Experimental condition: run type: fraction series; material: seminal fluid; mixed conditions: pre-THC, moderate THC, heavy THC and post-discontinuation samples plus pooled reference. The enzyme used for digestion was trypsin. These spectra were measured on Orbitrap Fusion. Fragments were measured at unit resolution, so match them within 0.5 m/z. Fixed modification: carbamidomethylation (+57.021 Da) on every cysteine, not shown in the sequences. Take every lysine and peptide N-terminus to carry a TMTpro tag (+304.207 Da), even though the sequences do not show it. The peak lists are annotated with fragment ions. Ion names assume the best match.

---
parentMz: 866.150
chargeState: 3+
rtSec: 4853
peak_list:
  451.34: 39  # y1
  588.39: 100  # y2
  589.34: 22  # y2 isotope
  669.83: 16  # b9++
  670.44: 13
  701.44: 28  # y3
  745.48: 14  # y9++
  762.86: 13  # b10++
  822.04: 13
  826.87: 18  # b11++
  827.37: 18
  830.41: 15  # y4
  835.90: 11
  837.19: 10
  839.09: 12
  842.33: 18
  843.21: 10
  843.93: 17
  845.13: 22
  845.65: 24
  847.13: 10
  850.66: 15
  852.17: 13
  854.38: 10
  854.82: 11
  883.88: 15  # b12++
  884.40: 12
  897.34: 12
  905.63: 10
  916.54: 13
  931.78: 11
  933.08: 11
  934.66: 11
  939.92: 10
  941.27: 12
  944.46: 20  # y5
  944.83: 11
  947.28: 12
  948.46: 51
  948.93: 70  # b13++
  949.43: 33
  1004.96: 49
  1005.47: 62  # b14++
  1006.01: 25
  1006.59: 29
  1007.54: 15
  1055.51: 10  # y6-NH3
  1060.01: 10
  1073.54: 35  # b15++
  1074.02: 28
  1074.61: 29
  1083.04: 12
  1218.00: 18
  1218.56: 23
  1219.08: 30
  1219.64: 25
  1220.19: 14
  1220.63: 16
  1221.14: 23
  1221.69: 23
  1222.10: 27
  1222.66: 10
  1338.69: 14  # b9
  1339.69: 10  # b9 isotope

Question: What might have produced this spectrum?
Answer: {"RGYVLITCAWQNEIHK": "secure, 99%"}

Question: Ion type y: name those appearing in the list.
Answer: y1, y2, y3, y4, y5 and y9.

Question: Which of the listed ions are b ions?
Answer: b9, b10, b11, b12, b13, b14 and b15.

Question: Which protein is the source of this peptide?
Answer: Inactive ribonuclease-like protein 9 (RNASE9, Q7YRH3), residues 160 to 175 (not unique: other genes encoding it, 4).

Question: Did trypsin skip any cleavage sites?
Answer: The number of missed sites is 1: after R1.